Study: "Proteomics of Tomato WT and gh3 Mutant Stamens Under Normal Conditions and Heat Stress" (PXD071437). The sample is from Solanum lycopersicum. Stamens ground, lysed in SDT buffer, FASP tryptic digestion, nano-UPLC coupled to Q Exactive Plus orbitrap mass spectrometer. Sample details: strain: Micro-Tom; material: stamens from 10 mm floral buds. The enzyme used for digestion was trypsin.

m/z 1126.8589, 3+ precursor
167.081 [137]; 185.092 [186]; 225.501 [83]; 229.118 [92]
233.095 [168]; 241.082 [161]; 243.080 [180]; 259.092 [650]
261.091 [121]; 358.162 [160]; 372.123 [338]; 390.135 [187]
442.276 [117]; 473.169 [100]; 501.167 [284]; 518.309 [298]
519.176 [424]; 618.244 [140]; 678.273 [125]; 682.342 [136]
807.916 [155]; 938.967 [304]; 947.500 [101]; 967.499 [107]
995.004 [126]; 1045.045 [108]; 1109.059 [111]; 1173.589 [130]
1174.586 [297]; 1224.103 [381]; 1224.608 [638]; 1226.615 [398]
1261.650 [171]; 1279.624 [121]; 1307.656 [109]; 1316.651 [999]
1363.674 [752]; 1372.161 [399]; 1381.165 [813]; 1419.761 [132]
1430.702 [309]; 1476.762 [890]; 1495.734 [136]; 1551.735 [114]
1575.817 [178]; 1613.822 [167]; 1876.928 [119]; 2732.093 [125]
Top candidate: EMEEVEGQTEEVIFDHLHSTAFQYSPLGR (confidence 0.99)
Formula: C148H220N38O51S
Explained intensity: 79%
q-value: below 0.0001
Protein match: Peptidase M16 N-terminal domain-containing protein (A0A3Q7FAU0)
Fragment annotation: 442.276 = y4, 967.499 = y8, 1226.615 = y11, 1363.674 = y12, 682.342 = y12²⁺, 1476.762 = y13, 1613.822 = y14, 995.004 = y17²⁺, 1109.059 = y19²⁺, 1173.589 = y20²⁺, 1224.103 = y21²⁺, 1316.651 = y23²⁺, 1381.165 = y24²⁺, 1430.702 = y25²⁺, 261.091 = b2, 390.135 = b3, 519.176 = b4, 618.244 = b5, 1279.624 = y22-NH3²⁺, 1372.161 = y24-H2O²⁺, 243.080 = b2-H2O, 372.123 = b3-H2O, 501.167 = b4-H2O, 233.095 = a2, 167.081 = int SP-H2O, 185.092 = int SP, 229.118 = int EV, 241.082 = int EE-H2O, 259.092 = int EE, 358.162 = int EEV, 1224.608 = y21²⁺ iso1